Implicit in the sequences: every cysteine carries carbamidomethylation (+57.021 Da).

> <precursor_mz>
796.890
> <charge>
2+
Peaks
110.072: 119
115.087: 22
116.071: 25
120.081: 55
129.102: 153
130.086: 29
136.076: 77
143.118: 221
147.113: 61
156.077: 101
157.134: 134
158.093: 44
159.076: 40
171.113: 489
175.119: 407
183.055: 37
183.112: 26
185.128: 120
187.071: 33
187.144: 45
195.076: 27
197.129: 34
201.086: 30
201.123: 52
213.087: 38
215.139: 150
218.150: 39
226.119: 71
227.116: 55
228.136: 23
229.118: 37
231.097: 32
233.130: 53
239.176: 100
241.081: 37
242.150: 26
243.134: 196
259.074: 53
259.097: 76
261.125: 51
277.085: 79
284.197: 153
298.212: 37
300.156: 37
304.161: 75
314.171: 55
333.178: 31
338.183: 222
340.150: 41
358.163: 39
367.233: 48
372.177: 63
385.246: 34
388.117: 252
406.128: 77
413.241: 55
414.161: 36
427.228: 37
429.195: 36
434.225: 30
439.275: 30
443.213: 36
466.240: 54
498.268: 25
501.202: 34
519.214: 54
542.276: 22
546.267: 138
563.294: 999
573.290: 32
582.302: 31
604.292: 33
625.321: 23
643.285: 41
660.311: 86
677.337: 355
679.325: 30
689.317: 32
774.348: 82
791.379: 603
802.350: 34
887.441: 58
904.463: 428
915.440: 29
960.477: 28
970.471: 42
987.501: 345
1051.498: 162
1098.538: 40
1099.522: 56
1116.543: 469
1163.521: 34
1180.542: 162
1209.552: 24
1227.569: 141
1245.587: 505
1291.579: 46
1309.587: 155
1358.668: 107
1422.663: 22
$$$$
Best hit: VAIEEM[Oxidation]LNNPQYR, confident
Modified residues: oxidation on M6 | Bonds covered: 11 of 12 | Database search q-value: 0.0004 | Protein: LOW QUALITY PROTEIN: uncharacterized protein LOC118277900 (LOC118277900, A0A9R0DYU8) | Residues: 420-432 | Organism: Spodoptera frugiperda | Measured neutral mass: 1591.765 Da | Order not shown by the fragments: V1-A2
Peaks accounted for:
m/z 136.076: immonium Y
m/z 143.118: a_2
m/z 157.134: internal-AI-CO
m/z 158.093: y_1-NH3
m/z 171.113: b_2
m/z 175.119: y_1
m/z 185.128: internal-AI
m/z 215.139: internal-IE-CO
m/z 226.119: internal-PQ
m/z 228.136: internal-LN
m/z 233.130: internal-M[Oxidation]L-CO
m/z 243.134: internal-IE
m/z 259.074: internal-EM[Oxidation]-H2O
m/z 261.125: internal-M[Oxidation]L
m/z 277.085: internal-EM[Oxidation]
m/z 284.197: b_3
m/z 314.171: internal-AIE
m/z 338.183: y_2
m/z 372.177: internal-IEE
m/z 385.246: a_4
m/z 388.117: internal-EEM[Oxidation]-H2O
m/z 406.128: internal-EEM[Oxidation]
m/z 413.241: b_4
m/z 443.213: internal-AIEE
m/z 466.240: y_3
m/z 519.214: internal-IEEM[Oxidation]
m/z 542.276: b_5
m/z 546.267: y_4-NH3
m/z 563.294: y_4
m/z 625.321: b_6-CH4SO
m/z 660.311: y_5-NH3
m/z 677.337: y_5
m/z 689.317: b_6
m/z 774.348: y_6-NH3
m/z 791.379: y_6
m/z 887.441: y_7-NH3
m/z 904.463: y_7
m/z 987.501: y_8-CH4SO
m/z 1051.498: y_8
m/z 1116.543: y_9-CH4SO
m/z 1163.521: y_9-NH3
m/z 1180.542: y_9
m/z 1245.587: y_10-CH4SO
m/z 1291.579: y_10-H2O
m/z 1309.587: y_10
m/z 1358.668: y_11-CH4SO
m/z 1422.663: y_11

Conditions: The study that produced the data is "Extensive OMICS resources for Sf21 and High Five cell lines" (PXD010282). The study's record names Spodoptera frugiperda and Trichoplusia ni. Sample conditions: strain: Sf21; material: cells; extract: tryptic peptides, high pH reversed-phase prefractionated; method: MaxQuant Andromeda peak list, HCD FTMS. Proteolytic enzyme: trypsin. Charge deconvolution was applied to those fragments whose charge was readable.